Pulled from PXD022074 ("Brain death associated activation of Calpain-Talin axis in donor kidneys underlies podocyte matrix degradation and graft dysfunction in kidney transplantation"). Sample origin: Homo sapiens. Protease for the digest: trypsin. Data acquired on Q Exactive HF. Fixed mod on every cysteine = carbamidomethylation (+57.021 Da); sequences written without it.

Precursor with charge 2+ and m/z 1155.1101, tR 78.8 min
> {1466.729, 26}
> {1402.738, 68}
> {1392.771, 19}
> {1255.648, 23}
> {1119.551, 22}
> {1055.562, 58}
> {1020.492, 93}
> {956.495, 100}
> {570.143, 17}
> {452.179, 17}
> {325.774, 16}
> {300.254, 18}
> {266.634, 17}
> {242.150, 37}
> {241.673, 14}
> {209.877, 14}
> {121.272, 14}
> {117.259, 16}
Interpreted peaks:
1020.492 → y9
1119.551 → y10
1466.729 → y13
242.150 → b3
956.495 → y9-CH4SO
1055.562 → y10-CH4SO
Best hit: GALLFNNIFSIVPAILM[Oxidation]GCSR - about even, 60%; alternatively other - about even, 40%